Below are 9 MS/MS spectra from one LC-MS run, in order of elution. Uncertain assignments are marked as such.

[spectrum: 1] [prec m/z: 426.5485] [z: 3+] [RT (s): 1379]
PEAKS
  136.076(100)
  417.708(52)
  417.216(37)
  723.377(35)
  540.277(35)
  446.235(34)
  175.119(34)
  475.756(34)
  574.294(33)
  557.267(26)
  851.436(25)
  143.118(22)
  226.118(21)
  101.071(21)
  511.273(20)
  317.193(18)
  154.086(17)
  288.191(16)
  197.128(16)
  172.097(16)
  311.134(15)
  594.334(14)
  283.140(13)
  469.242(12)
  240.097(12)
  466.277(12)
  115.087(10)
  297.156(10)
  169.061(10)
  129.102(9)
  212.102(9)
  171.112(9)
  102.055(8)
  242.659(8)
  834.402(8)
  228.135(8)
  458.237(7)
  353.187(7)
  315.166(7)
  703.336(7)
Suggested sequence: KDPQAYQEAAR via the M+1 peak (99%)
Modified residues: none; Calculated monoisotopic mass: 1275.6208 Da; Matched intensity: 45%; Order taken from the database: K1-Q4
Peak assignments: 101.071 -> immonium Q; 102.055 -> immonium E; 136.076 -> immonium Y; 175.119 -> y1; 226.118 -> b2-18; 297.156 -> int PQA; 317.193 -> y3; 446.235 -> y4; 469.242 -> b4; 540.277 -> b5; 557.267 -> y5-17; 574.294 -> y5; 703.336 -> b6

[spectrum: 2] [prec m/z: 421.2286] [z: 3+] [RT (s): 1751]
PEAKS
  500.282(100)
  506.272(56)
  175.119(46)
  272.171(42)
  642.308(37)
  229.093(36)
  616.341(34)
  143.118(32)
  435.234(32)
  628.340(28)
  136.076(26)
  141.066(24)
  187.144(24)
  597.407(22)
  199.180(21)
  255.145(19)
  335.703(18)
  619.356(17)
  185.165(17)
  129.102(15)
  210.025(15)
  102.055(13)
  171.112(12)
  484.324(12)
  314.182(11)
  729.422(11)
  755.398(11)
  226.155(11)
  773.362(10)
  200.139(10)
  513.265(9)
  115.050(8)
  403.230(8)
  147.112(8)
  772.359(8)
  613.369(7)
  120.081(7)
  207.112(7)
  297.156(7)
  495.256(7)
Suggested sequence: KPGETELAYPR via the M+1 peak (90%)
Modified residues: none; Calculated monoisotopic mass: 1259.6510 Da; Matched intensity: 38%; Order taken from the database: K1-P2, G3-T5
Peak assignments: 102.055 -> immonium E; 136.076 -> immonium Y; 175.119 -> y1; 226.155 -> b2; 255.145 -> y2-17; 272.171 -> y2; 435.234 -> y3; 506.272 -> y4; 513.265 -> b5; 619.356 -> y5; 642.308 -> b6; 755.398 -> b7

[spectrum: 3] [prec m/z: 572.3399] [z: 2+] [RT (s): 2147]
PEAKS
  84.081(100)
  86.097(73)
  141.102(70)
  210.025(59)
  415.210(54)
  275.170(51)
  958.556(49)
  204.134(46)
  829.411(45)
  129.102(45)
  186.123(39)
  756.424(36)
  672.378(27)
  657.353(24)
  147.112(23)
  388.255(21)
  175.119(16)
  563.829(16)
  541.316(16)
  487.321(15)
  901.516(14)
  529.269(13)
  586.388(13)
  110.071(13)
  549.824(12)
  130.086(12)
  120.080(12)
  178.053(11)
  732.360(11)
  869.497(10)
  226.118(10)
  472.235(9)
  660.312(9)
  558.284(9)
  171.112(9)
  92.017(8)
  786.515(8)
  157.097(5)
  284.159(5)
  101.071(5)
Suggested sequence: (+57.02)-KGDTVVVIAGK (60%); K(+57.02)GDTVVVIAGK (15%)
Same sequence; the site is what is uncertain.
Peak assignments (best match): 84.081 -> immonium K-17; 86.097 -> immonium L/I; 129.102 -> y1-18; 130.086 -> y1-17; 147.112 -> y1; 186.123 -> b1; 204.134 -> y2; 226.118 -> b2-17; 275.170 -> y3; 388.255 -> y4; 487.321 -> y5; 558.284 -> b5; 563.829 -> p-17^2; 586.388 -> y6; 657.353 -> b6; 756.424 -> b7; 786.515 -> y8; 869.497 -> b8; 958.556 -> y10

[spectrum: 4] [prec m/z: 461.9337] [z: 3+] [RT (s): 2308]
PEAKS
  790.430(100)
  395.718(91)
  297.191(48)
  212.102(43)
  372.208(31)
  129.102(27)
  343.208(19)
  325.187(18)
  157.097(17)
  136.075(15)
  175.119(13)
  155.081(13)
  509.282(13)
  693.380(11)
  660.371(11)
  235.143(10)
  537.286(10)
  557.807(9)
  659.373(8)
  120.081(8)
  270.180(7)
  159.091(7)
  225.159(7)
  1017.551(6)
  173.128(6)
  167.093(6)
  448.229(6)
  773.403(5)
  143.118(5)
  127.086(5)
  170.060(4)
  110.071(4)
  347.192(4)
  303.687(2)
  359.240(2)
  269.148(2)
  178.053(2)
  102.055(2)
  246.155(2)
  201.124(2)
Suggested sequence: GVLPGGIPGVH(+57.02)PAR (90%)
Modified residues: carbamidomethylation on H11; Calculated monoisotopic mass: 1382.7783 Da; Precursor mass error: +0.7 ppm; Matched intensity: 76%; Order taken from the database: G1-V2, G5-I7, G9-V10
Peak assignments: 110.071 -> immonium H; 127.086 -> int PG-28; 129.102 -> a2; 155.081 -> int PG; 157.097 -> b2; 175.119 -> y1; 212.102 -> int PGG; 246.155 -> y2; 269.148 -> y4^2; 270.180 -> b3; 325.187 -> int LPGG; 343.208 -> y3; 347.192 -> y6^2; 372.208 -> y11^3; 395.718 -> y7^2; 448.229 -> int PGVH(+57.02); 509.282 -> y10^2; 537.286 -> y4; 557.807 -> y11^2; 693.380 -> y6; 773.403 -> y7-17; 790.430 -> y7; 1017.551 -> y10

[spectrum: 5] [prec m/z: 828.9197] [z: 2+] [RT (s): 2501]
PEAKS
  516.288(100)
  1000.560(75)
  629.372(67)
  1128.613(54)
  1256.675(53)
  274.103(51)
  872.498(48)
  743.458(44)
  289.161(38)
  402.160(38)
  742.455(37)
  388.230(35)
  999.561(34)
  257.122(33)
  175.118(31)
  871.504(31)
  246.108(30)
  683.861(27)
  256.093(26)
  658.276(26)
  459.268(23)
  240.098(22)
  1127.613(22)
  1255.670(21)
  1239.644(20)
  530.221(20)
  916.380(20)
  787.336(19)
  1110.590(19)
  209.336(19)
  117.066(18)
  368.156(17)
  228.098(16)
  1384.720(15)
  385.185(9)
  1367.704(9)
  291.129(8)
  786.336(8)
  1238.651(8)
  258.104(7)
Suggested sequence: (+57.02)-SEQQQQEILGAVNR (70%)
Peak assignments: 117.066 -> a1; 175.118 -> y1; 246.108 -> a2; 256.093 -> b2-18; 257.122 -> int QQ; 274.103 -> b2; 289.161 -> y2; 385.185 -> int QQQ; 388.230 -> y3; 402.160 -> b3; 459.268 -> y4; 516.288 -> y5; 530.221 -> b4; 629.372 -> y6; 658.276 -> b5; 683.861 -> y12-17^2; 742.455 -> y7; 786.336 -> b6; 871.504 -> y8; 999.561 -> y9; 1110.590 -> y10-17; 1127.613 -> y10; 1238.651 -> y11-17; 1255.670 -> y11

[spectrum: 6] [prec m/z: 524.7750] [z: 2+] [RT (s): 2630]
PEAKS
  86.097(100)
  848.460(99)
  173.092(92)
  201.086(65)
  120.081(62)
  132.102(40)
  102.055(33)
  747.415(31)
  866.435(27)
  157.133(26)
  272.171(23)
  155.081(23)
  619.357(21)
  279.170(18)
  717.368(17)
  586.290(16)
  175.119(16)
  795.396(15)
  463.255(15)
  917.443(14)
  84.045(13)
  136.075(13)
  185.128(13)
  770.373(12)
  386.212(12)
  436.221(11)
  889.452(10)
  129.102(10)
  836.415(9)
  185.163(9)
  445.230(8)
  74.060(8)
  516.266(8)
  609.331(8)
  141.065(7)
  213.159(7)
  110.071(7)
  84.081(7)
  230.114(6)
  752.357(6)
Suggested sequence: AETQRPSFI (99%)
Modified residues: none; Calculated monoisotopic mass: 1047.5349 Da; Precursor mass error: +0.5 ppm; Matched intensity: 73%; Termini: one end was not made by the enzyme; Order taken from the database: A1-E2, P6-S7
Peak assignments: 74.060 -> immonium T; 84.045 -> immonium E-18; 86.097 -> immonium L/I; 102.055 -> immonium E; 120.081 -> immonium F; 132.102 -> y1; 173.092 -> a2; 201.086 -> b2; 230.114 -> int TQ; 279.170 -> y2; 386.212 -> int TQR; 463.255 -> y4; 516.266 -> p-17^2; 586.290 -> b5; 619.357 -> y5; 747.415 -> y6; 752.357 -> b7-18; 770.373 -> b7; 848.460 -> y7; 889.452 -> a8; 917.443 -> b8

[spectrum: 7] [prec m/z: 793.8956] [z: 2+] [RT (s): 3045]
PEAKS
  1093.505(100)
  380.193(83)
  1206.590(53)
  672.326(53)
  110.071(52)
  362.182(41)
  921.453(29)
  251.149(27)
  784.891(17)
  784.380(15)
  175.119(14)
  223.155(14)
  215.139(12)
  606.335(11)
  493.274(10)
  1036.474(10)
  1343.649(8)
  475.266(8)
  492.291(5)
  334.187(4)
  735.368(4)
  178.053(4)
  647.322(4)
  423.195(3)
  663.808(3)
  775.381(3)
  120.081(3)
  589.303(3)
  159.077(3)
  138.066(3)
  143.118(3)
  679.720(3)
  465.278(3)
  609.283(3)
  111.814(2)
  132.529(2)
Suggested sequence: EIHLGDWENGLFR via the M+1 peak (99%)
Modified residues: none; Calculated monoisotopic mass: 1584.7685 Da; Matched intensity: 92%; Order taken from the database: E1-I2, G10-F12
Peak assignments: 110.071 -> immonium H; 120.081 -> immonium F; 175.119 -> y1; 215.139 -> a2; 223.155 -> int IH-28; 251.149 -> int IH; 362.182 -> b3-18; 380.193 -> b3; 423.195 -> int HLGD; 465.278 -> a4; 475.266 -> b4-18; 492.291 -> y4; 493.274 -> b4; 589.303 -> y5-17; 606.335 -> y5; 647.322 -> b6-18; 663.808 -> y11-17^2; 672.326 -> y11^2; 735.368 -> y6; 784.380 -> p-18^2; 921.453 -> y7; 1036.474 -> y8; 1093.505 -> y9; 1206.590 -> y10; 1343.649 -> y11

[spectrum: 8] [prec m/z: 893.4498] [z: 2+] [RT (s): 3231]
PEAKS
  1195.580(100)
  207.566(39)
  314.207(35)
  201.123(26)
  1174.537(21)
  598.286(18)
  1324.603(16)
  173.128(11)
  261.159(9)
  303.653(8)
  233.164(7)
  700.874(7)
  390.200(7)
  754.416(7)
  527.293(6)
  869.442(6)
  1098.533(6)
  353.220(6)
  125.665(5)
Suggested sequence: SILFEPGGDDFYGVIR via the M+1 peak (90%)
Modified residues: none; Calculated monoisotopic mass: 1783.8781 Da; Matched intensity: 73%; Order taken from the database: S1-I2, G7-D9, F11-R16
Peak assignments: 173.128 -> a2; 201.123 -> b2; 233.164 -> int LF-28; 261.159 -> int LF; 314.207 -> b3; 390.200 -> int LFE; 598.286 -> y11^2; 754.416 -> y6; 869.442 -> y7; 1098.533 -> y10; 1195.580 -> y11; 1324.603 -> y12

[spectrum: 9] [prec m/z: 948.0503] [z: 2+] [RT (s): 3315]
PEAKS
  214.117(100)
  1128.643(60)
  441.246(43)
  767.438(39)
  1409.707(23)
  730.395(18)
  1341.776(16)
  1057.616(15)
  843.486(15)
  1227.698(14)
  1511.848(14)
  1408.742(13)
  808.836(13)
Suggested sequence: (+57.02)-VGLGGLNVATIILNEQVK (40%)
Peak assignments: 214.117 -> b2; 441.246 -> b5; 730.395 -> y6; 767.438 -> b8; 843.486 -> y7; 1057.616 -> y9; 1128.643 -> y10; 1227.698 -> y11; 1341.776 -> y12; 1511.848 -> y14

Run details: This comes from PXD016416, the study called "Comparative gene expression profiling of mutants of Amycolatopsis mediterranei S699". Sampled organism(s): Amycolatopsis mediterranei S699. Proteome profiling compares wild type Amycolatopsis mediterranei S699 with the mutant DCO#34, which produces 24-desmethylrifamycin B, at 42 h and 96 h of growth to study how rifamycin and its analog are made. A strain that does not produce the analog serves as negative control. Experimental condition: material: cells. Proteolysis: trypsin. The spectra were recorded on Q Exactive.